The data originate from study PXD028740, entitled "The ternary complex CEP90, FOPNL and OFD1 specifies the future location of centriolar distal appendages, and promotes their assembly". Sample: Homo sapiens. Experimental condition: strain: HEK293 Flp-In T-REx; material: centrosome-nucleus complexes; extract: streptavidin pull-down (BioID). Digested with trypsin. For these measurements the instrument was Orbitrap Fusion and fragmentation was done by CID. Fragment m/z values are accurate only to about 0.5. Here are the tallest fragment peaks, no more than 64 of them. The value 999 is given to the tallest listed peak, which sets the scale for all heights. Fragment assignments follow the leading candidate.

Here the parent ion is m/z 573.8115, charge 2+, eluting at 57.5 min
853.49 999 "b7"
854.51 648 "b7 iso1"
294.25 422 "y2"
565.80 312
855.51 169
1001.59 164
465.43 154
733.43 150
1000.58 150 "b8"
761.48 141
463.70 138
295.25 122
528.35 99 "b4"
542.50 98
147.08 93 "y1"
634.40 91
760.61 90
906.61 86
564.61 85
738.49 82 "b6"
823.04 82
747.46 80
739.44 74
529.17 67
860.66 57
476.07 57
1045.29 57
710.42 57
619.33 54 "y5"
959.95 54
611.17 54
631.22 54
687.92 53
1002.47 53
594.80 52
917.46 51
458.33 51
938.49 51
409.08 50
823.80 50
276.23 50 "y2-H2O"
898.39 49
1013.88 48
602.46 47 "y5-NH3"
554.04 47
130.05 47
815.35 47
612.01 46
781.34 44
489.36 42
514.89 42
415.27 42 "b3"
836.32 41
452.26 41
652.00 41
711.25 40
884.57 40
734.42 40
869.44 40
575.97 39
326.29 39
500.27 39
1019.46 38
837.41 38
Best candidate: REEIPLDFK (95%)
Modified residues: none
Mass error: +0.3 ppm
Taxon: Homo sapiens
Measured neutral mass: 1145.608 Da
Order not fixed by the main ion series: R1-E3, P5-L6